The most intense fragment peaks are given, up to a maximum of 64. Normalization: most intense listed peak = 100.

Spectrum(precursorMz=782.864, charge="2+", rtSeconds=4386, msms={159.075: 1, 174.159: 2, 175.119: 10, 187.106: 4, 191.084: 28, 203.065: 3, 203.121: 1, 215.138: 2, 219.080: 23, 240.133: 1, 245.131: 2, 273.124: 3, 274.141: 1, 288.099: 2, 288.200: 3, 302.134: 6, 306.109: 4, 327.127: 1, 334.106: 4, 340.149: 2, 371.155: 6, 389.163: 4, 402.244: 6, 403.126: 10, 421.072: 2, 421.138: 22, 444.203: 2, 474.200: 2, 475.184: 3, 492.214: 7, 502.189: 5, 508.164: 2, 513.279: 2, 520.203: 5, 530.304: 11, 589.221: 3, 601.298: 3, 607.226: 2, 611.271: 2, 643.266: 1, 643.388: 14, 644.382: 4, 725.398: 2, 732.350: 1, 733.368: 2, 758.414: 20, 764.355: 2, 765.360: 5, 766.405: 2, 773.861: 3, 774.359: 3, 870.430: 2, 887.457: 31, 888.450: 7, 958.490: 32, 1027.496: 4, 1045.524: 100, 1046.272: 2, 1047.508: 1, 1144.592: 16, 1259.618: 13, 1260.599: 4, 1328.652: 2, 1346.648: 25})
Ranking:
#1 SMSDVSAEDIQNLR - firm
Modified residues: none
Chemical formula: C62H105N19O26S
Calculated monoisotopic mass: 1563.7199 Da
Cleavages seen: 12 of 13
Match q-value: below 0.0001
Labelled peaks: int(SA) (159.075), y1 (175.119), int(VS) (187.106), a2 (191.084), int(SD) (203.065), b2 (219.080), b3-H2O (288.099), y2 (288.200), int(SDV) (302.134), b3 (306.109), int(MSD) (334.106), int(SDVS) (389.163), y3 (402.244), b4-H2O (403.126), b4 (421.138), a5 (492.214), b5-H2O (502.189), y4-NH3 (513.279), b5 (520.203), y4 (530.304), b6-H2O (589.221), y5 (643.388), y6 (758.414), precursor-H2O 2+ (773.861), precursor-NH3 2+ (774.359), y7-NH3 (870.430), y7 (887.457), y8 (958.490), y9 (1045.524), y10 (1144.592), y11 (1259.618), y12-H2O (1328.652), y12 (1346.648)

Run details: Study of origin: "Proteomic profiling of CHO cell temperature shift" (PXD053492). Material from Cricetulus griseus was analysed. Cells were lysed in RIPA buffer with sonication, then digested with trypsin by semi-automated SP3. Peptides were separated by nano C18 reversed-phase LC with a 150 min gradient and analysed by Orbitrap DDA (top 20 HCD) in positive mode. Experimental condition: strain: CHO-K1 (monoclonal antibody producing); material: cells; medium: SFM-II; treatment: 37 °C (no shift). Protease for the digest: trypsin. Fragmentation by HCD; spectra measured on Orbitrap Eclipse.